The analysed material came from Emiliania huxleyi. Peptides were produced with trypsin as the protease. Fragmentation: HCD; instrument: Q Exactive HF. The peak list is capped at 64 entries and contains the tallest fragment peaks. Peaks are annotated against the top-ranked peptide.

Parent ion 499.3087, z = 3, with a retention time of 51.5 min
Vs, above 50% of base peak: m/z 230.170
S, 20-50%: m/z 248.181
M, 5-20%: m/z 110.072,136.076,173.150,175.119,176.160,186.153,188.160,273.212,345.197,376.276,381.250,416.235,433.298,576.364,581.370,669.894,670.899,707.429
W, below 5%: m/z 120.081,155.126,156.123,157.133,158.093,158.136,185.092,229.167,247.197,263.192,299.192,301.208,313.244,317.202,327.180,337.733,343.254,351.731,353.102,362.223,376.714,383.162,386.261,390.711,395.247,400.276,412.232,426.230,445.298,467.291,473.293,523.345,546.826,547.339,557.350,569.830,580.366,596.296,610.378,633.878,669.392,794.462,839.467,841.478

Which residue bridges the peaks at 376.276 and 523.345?
Gap of 147.069 observed, consistent with residue mass 147.068 for phenylalanine (F).

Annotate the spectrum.
376.276 y(1); 523.345 y(2); 610.378 y(3); 707.429 y(4); 794.462 y(5); 576.364 y(6)(2+); 345.197 b(1); 351.731 b(2)(2+); 395.247 b(3)(2+); 317.202 a(1); 120.081 Imm-F; 230.170 intact tag

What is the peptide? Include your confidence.
(+229.16)-DK(+229.16)SPSFK(+229.16)
Confidence: 0.99

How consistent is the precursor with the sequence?
The expected m/z is 499.3078, making the error +1.9 ppm.